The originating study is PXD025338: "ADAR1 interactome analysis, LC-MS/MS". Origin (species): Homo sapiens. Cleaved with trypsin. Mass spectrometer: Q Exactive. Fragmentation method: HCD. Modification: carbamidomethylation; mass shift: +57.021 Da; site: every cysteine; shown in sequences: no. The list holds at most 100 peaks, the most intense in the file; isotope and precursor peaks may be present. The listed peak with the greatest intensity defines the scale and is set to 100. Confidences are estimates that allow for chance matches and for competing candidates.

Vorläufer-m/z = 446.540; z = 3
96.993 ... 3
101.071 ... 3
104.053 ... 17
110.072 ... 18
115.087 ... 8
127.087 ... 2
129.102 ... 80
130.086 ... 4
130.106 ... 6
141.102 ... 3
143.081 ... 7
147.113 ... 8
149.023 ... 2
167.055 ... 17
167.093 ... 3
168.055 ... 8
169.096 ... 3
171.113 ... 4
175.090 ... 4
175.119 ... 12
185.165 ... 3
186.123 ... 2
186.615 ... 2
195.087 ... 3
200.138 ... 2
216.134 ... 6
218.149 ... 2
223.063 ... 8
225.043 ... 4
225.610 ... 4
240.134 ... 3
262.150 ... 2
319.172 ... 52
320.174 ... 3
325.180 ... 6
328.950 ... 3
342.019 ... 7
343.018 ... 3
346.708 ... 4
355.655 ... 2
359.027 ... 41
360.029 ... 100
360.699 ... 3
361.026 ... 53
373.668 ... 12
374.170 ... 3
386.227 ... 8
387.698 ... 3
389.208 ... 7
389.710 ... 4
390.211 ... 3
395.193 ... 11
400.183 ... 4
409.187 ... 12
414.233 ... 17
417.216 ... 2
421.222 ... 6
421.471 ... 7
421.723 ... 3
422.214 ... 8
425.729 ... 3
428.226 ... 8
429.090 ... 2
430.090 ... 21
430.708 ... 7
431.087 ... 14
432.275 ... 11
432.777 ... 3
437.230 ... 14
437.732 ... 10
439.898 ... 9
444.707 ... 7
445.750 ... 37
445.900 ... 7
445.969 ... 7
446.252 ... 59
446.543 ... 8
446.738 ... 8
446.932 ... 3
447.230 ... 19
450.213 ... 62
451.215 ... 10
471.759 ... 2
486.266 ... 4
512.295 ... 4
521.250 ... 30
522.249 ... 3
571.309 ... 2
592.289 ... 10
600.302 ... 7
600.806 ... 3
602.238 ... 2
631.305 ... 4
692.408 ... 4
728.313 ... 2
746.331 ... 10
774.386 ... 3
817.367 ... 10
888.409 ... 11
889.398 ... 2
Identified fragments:
ion	m/z
y1 +R	175.119
y2 +S	262.150
y3 +G	319.172
y4 +M	450.213
y4²⁺	225.610
y5 +A	521.250
y6 +A	592.289
b2 +SK	216.134
b6	631.305
b7 +D	746.331
b7²⁺	373.668
b8 +A	817.367
b8²⁺	409.187
b9 +A	888.409
b9²⁺	444.707
b7-H2O	728.313
b8-H2O²⁺	400.183
precursor³⁺	446.543
M immonium	104.053
y3 iso1	320.174
b7²⁺ iso1	374.170
y4 iso1	451.215
y5 iso1	522.249
Match: SKKDDGDAAMGSR (prob. 0.90)
Elemental formula: C51H88N18O22S; Calculated mass: 1336.6041 Da; Explained intensity: 27%; Backbone bonds with an ion: 8 of 12; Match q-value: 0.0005; From protein: Enhancer of mRNA-decapping protein 4 (EDC4, Q6P2E9); Location: 925-937; Species: Homo sapiens; Order taken from the database: S1-K2, K3-G6